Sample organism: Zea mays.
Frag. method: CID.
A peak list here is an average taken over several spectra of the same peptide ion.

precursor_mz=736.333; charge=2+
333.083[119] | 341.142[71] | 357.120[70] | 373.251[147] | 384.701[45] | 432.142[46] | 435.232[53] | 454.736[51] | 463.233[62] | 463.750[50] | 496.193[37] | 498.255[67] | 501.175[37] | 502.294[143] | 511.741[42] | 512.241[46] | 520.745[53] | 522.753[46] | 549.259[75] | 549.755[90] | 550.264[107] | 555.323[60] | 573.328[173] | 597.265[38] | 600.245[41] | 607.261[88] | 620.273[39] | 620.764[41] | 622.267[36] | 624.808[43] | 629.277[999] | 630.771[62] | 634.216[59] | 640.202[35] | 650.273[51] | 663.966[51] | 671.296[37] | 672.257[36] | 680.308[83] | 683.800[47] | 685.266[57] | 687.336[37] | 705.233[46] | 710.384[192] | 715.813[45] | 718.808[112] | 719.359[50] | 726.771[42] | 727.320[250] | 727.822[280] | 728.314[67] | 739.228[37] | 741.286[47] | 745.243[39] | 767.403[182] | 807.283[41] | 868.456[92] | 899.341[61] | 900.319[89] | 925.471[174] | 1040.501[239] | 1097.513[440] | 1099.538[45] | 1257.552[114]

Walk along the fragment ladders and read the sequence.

Neutral precursor mass: 1470.651 Da, from m/z 736.333 at charge 2+.

Starting from water plus a proton (19.018), the y series reads from the C-terminus:
y? 373.251: +354.233 = an unresolved gap
y? 502.294: +129.043 = E
y? 573.328: +71.034 = A
y? 710.384: +137.056 = H
y? 767.403: +57.019 = G
y? 868.456: +101.053 = T
y? 925.471: +57.015 = G
y? 1040.501: +115.030 = a gap consistent with D
y? 1097.513: +57.012 = G
y? 1257.552: +160.039 = a gap, perhaps C + G
Between the last y ion and the whole peptide (MH+): 214.11 = a gap, perhaps D + V

b series, read from the N-terminus, starting from a proton (1.007):
b? 432.142: +431.135 = an unresolved gap
b? 705.233: +273.091 = an unresolved gap

Together the steps give <214.11><160.039>G<115.030>GTGHAE<354.233>, with each open stretch written as its mass.

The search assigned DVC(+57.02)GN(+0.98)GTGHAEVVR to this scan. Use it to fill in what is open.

214.11 Da is DV, whose residues add up to 214.095.
160.039 Da is C(+57.02), whose residues add up to 160.031.
115.030 Da is N(+0.98), whose residues add up to 115.027.
354.233 Da is VVR, whose residues add up to 354.238.
The whole peptide comes to 1470.652 Da, against 1470.651 measured.

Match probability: 0.99
Ions assigned: 629.28: y12++, 1097.51: y11, 727.82: p-NH3++, 727.32: p-H2O++, 1040.50: y10, 710.38: y6, 767.40: y7, 925.47: y9, 573.33: y5, 373.25: y3, 502.29: y4, 333.08: int C(+57.02)GN(+0.98), 1257.55: y12, 550.26: y11++ M+2, 868.46: y8, 549.76: y11++ M+1, 549.26: y11++, 357.12: b3-H2O, 728.31: p-NH3++ M+1, 463.23: y9++, 899.34: b9, 555.32: y5-H2O, 520.75: y10++, 454.74: y9-NH3++, 512.24: y10-NH3++, 705.23: b7, 432.14: b4, 511.74: y10-H2O++, 620.76: y12-NH3++, 620.27: y12-H2O++, 745.24: b8-NH3